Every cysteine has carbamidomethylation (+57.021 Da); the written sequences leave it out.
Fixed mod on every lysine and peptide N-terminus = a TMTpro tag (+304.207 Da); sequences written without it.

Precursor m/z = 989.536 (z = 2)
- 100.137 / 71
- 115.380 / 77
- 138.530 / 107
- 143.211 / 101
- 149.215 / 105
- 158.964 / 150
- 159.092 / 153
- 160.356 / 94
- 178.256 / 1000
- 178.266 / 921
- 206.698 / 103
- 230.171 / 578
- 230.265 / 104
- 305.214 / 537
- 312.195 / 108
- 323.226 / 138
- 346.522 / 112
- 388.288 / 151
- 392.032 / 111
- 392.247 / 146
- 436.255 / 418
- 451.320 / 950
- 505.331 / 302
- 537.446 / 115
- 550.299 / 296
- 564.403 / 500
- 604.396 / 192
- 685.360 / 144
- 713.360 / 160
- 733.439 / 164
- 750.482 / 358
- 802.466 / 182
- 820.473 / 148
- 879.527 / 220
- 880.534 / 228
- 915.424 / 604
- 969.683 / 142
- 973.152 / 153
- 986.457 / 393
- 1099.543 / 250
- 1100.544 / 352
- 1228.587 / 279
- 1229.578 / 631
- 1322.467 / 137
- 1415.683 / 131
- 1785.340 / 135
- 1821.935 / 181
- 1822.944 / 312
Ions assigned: {"y1": 451.320, "y2": 564.403, "y3": 750.482, "y4": 879.527, "b1": 436.255, "b2": 550.299, "b3": 713.360, "b5": 915.424, "b6": 986.457, "b7": 1099.543, "b8": 1228.587, "a3": 685.360, "immonium W": 159.092, "cleaved tag": 305.214, "y4 13C": 880.534}
Likeliest peptide: MNYSDAIEWLK
Conf.: 99%
Calculated mass: 1977.0527 Da
Share of listed intensity explained: 42%
Protein match: Asparagine--tRNA ligase, cytoplasmic (Nars1, Q8BP47)
Organism: Mus musculus
Residues whose order the peaks leave open: S4-D5

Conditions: This one is from Mus musculus. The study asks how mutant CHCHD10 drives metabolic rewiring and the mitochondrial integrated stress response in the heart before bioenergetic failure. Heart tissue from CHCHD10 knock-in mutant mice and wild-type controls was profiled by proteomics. Sample details: material: heart. Enzyme used for proteolysis: trypsin. Instrument: Orbitrap Fusion Lumos, HCD.